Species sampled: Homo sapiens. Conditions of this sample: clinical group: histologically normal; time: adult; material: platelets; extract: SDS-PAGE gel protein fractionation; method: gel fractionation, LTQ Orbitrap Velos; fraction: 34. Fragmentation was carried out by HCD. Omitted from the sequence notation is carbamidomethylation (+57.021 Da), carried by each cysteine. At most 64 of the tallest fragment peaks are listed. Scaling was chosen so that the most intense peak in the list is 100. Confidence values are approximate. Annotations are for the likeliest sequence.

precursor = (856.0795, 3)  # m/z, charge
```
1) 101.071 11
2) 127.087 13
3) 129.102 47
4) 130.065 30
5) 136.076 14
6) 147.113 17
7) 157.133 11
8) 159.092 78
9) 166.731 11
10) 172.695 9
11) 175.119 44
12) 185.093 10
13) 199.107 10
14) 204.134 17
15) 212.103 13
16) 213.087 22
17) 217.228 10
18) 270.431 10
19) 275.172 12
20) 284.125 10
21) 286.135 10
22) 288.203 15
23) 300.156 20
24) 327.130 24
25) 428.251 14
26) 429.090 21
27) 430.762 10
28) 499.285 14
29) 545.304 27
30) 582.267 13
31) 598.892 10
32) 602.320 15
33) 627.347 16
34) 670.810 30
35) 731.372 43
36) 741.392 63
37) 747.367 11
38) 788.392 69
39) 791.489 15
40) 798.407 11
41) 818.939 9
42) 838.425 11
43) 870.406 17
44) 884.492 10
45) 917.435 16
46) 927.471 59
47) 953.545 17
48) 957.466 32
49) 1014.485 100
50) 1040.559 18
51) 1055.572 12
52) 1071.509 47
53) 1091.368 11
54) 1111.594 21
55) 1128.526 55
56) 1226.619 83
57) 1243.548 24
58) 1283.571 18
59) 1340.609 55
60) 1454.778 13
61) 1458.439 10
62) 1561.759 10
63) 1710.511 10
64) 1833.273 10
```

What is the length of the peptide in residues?
It contains 24 residues.

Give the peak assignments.
| m/z | ion |
|---|---|
| 602.320 | y5 |
| 731.372 | y6 +E |
| 788.392 | y7 +G |
| 917.435 | y8 +E |
| 1014.485 | y9 +P |
| 1071.509 | y10 +G |
| 1128.526 | y11 +G |
| 1243.548 | y12 +N(+0.98) |
| 1340.609 | y13 +P |
| 670.810 | y13²⁺ |
| 428.251 | b4 |
| 499.285 | b5 +A |
| 627.347 | b6 +Q |
| 741.392 | b7 +N |
| 927.471 | b8 +W |
| 1040.559 | b9 +L |
| 1111.594 | b10 +A |
| 1226.619 | b11 +D |
| 185.093 | DP-CO internal |
| 212.103 | GGP internal |
| 213.087 | DP internal |
| 284.125 | ADP internal |
| 300.156 | IDA internal |
| 327.130 | PN(+0.98)GG internal |
| 101.071 | immonium Q |
| 159.092 | immonium W |

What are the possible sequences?
KIDAAQNWLADPN(+0.98)GGPEGEEQIRG, confident, 99%

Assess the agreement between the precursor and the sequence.
By calculation the m/z is 856.0771, which means an error of +2.8 ppm.

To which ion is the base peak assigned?
The peak at m/z 1014.485 is assigned to y9, which represents the last 9 residues (PEGEEQIRG), charge 1+.

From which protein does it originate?
Vinculin (VCL, P18206), residues 387 to 410.